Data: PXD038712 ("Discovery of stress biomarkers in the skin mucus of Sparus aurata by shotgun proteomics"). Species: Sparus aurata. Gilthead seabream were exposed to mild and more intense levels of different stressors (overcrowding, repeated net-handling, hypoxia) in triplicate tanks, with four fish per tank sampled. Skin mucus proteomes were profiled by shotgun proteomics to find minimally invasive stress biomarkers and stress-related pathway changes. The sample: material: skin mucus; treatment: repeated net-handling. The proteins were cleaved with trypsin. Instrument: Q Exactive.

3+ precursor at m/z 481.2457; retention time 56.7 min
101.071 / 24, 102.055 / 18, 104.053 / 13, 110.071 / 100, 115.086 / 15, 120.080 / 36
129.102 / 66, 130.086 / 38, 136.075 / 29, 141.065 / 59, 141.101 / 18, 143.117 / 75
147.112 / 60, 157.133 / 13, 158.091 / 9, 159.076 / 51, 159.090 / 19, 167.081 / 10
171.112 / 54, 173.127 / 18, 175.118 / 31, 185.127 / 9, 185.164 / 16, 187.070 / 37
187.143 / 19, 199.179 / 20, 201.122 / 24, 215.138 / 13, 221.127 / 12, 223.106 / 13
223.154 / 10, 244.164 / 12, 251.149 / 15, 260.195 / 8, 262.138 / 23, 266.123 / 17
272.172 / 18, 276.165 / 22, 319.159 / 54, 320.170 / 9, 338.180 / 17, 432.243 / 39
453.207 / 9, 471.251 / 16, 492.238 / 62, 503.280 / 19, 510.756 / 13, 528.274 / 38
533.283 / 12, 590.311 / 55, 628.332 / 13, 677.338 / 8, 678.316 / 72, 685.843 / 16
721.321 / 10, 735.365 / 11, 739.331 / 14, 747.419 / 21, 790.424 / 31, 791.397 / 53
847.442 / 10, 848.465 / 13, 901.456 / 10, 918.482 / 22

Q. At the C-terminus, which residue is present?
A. Lysine, written K.

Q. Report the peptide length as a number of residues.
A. Residue count: 14.

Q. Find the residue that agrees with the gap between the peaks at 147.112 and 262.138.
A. Observed 115.026, residue mass 115.027, matched to aspartate (D).

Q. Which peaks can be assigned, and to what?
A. 147.112 (y1); 262.138 (y2); 319.159 (y3); 432.243 (y4); 503.280 (y5); 590.311 (y6); 790.424 (y8); 918.482 (y9); 528.274 (y10++); 628.332 (y12++); 685.843 (y13++); 187.070 (b2); 739.331 (b7); 129.102 (y1-H2O); 130.086 (y1-NH3); 901.456 (y9-NH3); 677.338 (y13-NH3++); 721.321 (b7-H2O); 159.076 (a2); 320.170 (int. SLH-H2O); 338.180 (int. SLH); 453.207 (int. DSLH); 101.071 (imm. Q); 110.071 (imm. H)

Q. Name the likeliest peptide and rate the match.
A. {"ADSLHQSLSALGDK": 0.99}

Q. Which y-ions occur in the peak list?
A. y1, y2, y3, y4, y5, y6, y8, y9, y10, y12 and y13.

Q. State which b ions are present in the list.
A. b2 and b7.

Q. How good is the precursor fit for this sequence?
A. Theoretical m/z = 481.2476, thus error = -3.9 ppm.

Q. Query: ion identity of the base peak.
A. You are looking at imm. H at m/z 110.071, which corresponds to the immonium ion of histidine.